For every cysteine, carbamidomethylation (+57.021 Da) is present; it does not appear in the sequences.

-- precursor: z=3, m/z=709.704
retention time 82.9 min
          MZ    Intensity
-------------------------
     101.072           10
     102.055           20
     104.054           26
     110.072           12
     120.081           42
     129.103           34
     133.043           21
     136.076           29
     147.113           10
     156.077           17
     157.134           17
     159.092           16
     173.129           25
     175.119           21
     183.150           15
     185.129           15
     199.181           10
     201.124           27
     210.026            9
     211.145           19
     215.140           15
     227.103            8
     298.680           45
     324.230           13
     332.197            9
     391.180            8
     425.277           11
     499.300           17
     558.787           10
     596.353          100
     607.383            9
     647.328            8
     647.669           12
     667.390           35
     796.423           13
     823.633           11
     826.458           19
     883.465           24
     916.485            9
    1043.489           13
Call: VTPIITTVAGMCSEAPPNLR
How sure: fairly confident
Next best: nothing close
Monoisotopic mass: 2126.0864 Da
Intensity explained: 58%
Cleavages seen: 7 of 19
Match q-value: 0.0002
Precursor neutral mass: 2126.090 Da
Peak identities: E immonium = 102.055; M immonium = 104.054; C(cam) immonium = 133.043; a2 = 173.129; y1 = 175.119; internal PI-CO = 183.150; b2 = 201.124; internal PI = 211.145; internal IT = 215.140; y5++ = 298.680; internal PII = 324.230; internal TPII = 425.277; y4 = 499.300; y5 = 596.353; b6-H2O = 607.383; y6 = 667.390; y8 = 883.465; y9 = 1043.489

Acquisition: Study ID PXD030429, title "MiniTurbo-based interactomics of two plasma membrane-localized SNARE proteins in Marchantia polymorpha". The sample was prepared from Marchantia polymorpha. Cleaved with trypsin. Instrument used: Q Exactive. Fragmentation used: HCD.